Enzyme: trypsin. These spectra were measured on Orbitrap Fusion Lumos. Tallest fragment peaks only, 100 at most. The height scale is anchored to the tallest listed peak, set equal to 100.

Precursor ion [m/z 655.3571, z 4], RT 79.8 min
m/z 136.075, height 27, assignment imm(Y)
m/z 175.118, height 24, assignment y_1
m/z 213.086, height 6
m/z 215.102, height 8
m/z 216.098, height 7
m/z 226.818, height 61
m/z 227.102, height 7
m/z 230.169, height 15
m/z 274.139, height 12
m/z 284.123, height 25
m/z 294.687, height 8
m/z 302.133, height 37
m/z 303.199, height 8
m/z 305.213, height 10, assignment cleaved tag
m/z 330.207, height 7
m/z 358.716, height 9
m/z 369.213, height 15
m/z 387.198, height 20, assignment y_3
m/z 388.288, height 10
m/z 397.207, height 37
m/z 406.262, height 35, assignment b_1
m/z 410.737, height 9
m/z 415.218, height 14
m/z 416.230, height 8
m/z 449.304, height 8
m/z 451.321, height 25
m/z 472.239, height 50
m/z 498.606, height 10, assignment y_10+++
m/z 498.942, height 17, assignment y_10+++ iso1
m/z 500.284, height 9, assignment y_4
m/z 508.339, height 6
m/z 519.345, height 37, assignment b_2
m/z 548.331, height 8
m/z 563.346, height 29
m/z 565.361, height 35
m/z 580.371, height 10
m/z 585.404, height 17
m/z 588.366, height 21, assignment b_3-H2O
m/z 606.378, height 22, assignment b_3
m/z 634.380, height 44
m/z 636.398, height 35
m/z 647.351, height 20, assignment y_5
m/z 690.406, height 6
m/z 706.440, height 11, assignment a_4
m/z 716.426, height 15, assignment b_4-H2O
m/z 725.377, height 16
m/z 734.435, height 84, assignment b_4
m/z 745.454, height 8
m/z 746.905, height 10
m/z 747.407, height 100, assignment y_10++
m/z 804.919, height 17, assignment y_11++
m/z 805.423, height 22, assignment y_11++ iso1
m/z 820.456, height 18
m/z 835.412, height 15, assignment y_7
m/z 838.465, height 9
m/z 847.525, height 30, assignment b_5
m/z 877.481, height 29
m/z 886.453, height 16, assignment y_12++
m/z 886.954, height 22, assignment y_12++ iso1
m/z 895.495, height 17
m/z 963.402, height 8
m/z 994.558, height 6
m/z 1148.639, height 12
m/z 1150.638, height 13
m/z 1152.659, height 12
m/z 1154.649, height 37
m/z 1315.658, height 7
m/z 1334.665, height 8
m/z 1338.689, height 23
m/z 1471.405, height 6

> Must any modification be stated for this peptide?
Yep: a TMTpro tag on the N-terminus and a TMTpro tag on K10.

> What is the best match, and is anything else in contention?
- [TMTpro]-TISQLYDPEK[TMTpro]GMFLPDR (99%)